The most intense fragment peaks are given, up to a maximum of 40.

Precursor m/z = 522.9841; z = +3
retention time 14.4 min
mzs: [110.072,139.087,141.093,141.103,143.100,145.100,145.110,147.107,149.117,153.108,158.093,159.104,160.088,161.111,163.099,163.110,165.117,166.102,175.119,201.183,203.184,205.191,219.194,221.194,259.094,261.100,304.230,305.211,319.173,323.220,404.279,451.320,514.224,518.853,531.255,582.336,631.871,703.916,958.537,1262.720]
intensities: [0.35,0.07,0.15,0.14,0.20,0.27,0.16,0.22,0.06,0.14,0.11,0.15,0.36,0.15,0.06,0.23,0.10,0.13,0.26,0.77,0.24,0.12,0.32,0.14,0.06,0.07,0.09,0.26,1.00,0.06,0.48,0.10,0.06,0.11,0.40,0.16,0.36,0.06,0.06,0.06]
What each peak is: y1 +R 175.119 | y3 +SG 319.173 | y3^2+ 160.088 | y5 +PD 531.255 | y8^2+ +LSK(itraq8) 582.336 | b1 +(itraq8)-V 404.279 | b4^2+ +LSK(itraq8) 518.853 | y1-NH3 158.093 | y5-NH3 514.224 | intact tag 305.211
Matches:
1. (itraq8)-VLSK(itraq8)PDSGR - 95%
Calculated mass: 1565.9351 Da | Mass error: -2.9 ppm | Matched intensity: 39% | Bonds covered: 4 of 8 | Protein: Prohibitin (PCOR1329_LOCUS77453, A0ABN9XNS0) | Residues: 106-114 | Measured neutral mass: 1565.930 Da

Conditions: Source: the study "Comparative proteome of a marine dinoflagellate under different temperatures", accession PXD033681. The biological source of the sample is Prorocentrum donghaiense. Sample conditions: material: cells; medium: K medium in filtered seawater (30 psu); itraq mix: 19, 22, 25 and 28 °C, two biological replicates each. enzyme=trypsin. Instrument: Q Exactive, HCD.